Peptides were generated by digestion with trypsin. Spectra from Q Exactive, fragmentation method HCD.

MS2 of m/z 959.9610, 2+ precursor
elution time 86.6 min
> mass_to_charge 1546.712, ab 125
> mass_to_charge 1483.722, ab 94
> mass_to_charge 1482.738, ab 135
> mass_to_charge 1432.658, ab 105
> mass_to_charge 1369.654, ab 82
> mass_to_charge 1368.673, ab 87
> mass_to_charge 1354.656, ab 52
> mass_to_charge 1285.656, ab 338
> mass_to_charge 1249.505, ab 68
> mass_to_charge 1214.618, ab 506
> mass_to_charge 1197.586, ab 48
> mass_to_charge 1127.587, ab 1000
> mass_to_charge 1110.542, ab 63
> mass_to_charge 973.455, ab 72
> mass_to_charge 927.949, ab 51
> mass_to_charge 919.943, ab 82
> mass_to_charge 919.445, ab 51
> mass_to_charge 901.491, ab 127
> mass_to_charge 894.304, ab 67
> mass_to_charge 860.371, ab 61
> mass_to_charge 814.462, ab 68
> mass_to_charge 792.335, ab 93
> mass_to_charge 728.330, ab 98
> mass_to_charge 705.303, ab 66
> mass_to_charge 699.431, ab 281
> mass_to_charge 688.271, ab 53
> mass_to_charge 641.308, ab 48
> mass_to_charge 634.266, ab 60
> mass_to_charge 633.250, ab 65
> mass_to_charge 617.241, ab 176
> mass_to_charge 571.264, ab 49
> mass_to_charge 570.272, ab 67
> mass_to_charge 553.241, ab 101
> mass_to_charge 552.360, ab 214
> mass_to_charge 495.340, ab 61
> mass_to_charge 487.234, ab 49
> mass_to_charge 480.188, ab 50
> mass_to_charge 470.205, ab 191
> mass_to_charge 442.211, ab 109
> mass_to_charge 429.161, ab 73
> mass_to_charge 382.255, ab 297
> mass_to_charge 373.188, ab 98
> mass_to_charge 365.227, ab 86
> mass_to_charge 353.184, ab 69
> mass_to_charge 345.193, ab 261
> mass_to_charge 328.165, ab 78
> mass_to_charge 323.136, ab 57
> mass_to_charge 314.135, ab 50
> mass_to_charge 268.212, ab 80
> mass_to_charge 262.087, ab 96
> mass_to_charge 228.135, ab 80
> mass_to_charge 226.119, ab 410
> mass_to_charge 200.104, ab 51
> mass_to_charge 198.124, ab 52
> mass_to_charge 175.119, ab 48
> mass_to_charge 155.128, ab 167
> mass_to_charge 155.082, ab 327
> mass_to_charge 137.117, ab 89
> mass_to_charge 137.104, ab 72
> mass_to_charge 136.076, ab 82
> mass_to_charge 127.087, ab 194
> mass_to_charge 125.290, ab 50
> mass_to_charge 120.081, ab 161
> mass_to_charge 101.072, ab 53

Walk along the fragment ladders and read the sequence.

Neutral precursor mass: 1917.907 Da, from m/z 959.9610 at charge 2+.

y series from the C-terminal end, starting value H2O + H+ (19.018):
y1 155.128: +136.110 = K(+8.01)
y2 268.212: +113.084 = L/I
y3 382.255: +114.043 = N
y4 495.340: +113.085 = L/I
y5 552.360: +57.020 = G
y6 699.431: +147.071 = F
y7 814.462: +115.031 = D
y8 901.491: +87.029 = S
y10 1127.587: +226.096 = maybe E + P; order not shown
y11 1214.618: +87.031 = S
y12 1285.656: +71.038 = A
The whole peptide (MH+) lies 633.26 above the last y ion, matching a gap, left open

For the b series, read from the N-terminus and start from a proton (1.007):
b2 155.082: +154.075 = maybe G + P; order not shown
b3 226.119: +71.037 = A
b4 373.188: +147.069 = F
b5 487.234: +114.046 = N
b6 634.266: +147.032 = M(+15.99)
b7 705.303: +71.037 = A
b8 792.335: +87.032 = S

So far the sequence reads {154.075}AFNM[Oxidation]AS{226.096}SDFGLNLK[Label:13C(6)15N(2)], with masses in place of the unread parts. Mass does not tell L from I, so L stands for either.

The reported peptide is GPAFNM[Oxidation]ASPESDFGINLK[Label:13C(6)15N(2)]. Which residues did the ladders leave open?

- GP: calculated 154.074, observed 154.075
- PE: calculated 226.095, observed 226.096
Calculated mass 1917.902 Da; observed 1917.907 Da.

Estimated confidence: 0.99
Assigned peaks: 155.128 y1 +K[Label:13C(6)15N(2)], 268.212 y2 +L, 382.255 y3 +N, 495.340 y4 +I, 552.360 y5 +G, 699.431 y6 +F, 814.462 y7 +D, 901.491 y8 +S, 1127.587 y10 +PE, 1214.618 y11 +S, 1285.656 y12 +A, 155.082 b2 +GP, 226.119 b3 +A, 373.188 b4 +F, 487.234 b5 +N, 634.266 b6 +M[Oxidation], 705.303 b7 +A, 792.335 b8 +S, 137.117 y1-H2O, 365.227 y3-NH3, 1197.586 y11-NH3, 1482.738 y14-CH4SO, 470.205 b5-NH3, 570.272 b6-CH4SO, 617.241 b6-NH3, 641.308 b7-CH4SO, 127.087 a2, 198.124 a3, 345.193 a4, 228.135 int(IN), 262.087 int(NM[Oxidation]), 314.135 int(SPE), 429.161 int(PESD), 633.250 int(PESDFG), 120.081 imm F